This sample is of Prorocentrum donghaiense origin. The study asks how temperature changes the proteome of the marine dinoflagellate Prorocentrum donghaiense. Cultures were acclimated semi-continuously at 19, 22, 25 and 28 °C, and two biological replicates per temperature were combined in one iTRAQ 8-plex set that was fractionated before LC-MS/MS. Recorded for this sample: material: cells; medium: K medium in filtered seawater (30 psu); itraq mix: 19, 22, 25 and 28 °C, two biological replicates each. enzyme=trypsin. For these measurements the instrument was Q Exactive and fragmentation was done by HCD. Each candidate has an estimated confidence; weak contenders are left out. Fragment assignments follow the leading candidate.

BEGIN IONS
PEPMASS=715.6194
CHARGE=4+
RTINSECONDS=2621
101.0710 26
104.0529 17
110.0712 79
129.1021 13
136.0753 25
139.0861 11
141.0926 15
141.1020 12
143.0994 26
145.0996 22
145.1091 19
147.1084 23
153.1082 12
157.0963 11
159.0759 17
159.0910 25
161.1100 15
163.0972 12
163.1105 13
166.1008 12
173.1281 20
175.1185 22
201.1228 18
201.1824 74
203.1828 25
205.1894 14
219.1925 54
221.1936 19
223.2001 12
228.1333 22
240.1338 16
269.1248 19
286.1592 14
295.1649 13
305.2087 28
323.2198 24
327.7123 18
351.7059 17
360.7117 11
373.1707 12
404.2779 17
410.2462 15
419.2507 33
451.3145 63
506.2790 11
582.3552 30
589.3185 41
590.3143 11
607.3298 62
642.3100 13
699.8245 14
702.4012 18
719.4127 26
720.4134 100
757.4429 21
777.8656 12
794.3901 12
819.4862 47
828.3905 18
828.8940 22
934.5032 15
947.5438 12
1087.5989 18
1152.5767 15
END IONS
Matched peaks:
  451.3145 y(1) +K[+304.2054]
  582.3552 y(2) +M
  719.4127 y(3) +H
  934.5032 y(5) +NT
  1152.5767 y(7) +SM
  642.3100 y(8)++ +M
  699.8245 y(9)++ +D
  777.8656 y(11)++ +GV
  828.3905 y(12)++ +T
  419.2507 b(1) +[+304.2054]-N
  506.2790 b(2) +S
  607.3298 b(3) +T
  720.4134 b(4) +I
  819.4862 b(5) +V
  947.5438 b(6) +Q
  589.3185 b(3)-H2O
  702.4012 b(4)-H2O
  1087.5989 b(8)-H2O
  129.1021 int. GV-CO
  157.0963 int. GV
  159.0759 int. GT
  173.1281 int. TV-CO
  201.1228 int. TV
  228.1333 int. VQ
  373.1707 int. TGVD
  101.0710 imm(Q)
  104.0529 imm(M)
  110.0712 imm(H)
  305.2087 whole tag
  828.8940 y(12)++ isotope
Suggested sequence: [+304.2054]-NSTIVQGTVTGVDMSMNTHMK[+304.2054]
Conf.: 99%
Molecular formula: C105[13C]14H203N33[15N]2O39S3
Theoretical neutral mass: 2858.4550 Da
Explained intensity: 55%
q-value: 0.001
Protein match: Sm domain-containing protein (PCOR1329_LOCUS48807, A0ABN9UIC6)